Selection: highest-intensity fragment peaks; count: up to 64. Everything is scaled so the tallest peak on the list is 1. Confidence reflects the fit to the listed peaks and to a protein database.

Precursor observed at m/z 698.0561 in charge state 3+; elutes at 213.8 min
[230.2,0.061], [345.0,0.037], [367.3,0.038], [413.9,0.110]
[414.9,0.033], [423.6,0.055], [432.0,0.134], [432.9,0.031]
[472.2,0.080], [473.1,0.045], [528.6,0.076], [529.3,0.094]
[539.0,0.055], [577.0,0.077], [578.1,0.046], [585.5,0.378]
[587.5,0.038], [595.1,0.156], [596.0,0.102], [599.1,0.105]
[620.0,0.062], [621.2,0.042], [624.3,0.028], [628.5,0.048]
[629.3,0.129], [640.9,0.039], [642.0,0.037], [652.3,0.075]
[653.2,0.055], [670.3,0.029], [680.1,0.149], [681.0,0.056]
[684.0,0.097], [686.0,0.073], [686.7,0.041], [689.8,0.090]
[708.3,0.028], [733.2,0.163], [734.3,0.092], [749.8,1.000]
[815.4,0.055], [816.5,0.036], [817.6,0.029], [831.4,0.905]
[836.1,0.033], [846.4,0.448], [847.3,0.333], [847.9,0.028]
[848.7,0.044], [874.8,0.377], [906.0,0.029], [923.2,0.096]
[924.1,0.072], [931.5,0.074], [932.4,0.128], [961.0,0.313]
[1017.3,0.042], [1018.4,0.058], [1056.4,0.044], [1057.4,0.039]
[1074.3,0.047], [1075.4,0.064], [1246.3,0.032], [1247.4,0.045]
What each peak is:
345.0  y4+
432.0  y5+
595.1  y6+
708.3  y7+
836.1  y8+
923.2  y9+
733.2  b5+
846.4  b6+
1056.4  b8+
585.5  b9++
629.3  b10++
749.8  b12++
831.4  b13++
874.8  b14++
932.4  b15++
961.0  b16++
413.9  y5-H2O+
577.0  y6-H2O+
684.0  b11-H2O++
414.9  y5-H2O+ isotope
432.9  y5+ isotope
734.3  b5+ isotope
924.1  y9+ isotope
Suggested sequence: [TMT6plex]-TAAFLLPILSQIYSDGPG
Confidence: 99%
Mods: a TMT 6/10/11-plex tag on the N-terminus; Calculated monoisotopic mass: 2091.1455 Da; Error: +0.5 ppm; Cleavages seen: 11 of 17; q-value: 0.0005; Source protein: ATP-dependent RNA helicase DDX3X (DDX3X, O00571); Location: 231-248; Species: Homo sapiens; Termini: one end was not made by the enzyme; Order taken from the database: T1-L5, P7-I8, P17-G18

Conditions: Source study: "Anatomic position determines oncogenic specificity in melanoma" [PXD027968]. Biological source: Homo sapiens. The sample: strain: WM3918; material: melanoma cells; genotype: CRKL overexpression; extract: anti-V5 immunoprecipitation; multiplexed groups: V5-tagged CRKL bait (6 replicates) and untagged CRKL control (5 replicates). For digestion, trypsin was used. Spectra were recorded on Orbitrap Fusion Lumos using CID fragmentation. Fragment masses are of low resolution, good to about 0.5 m/z.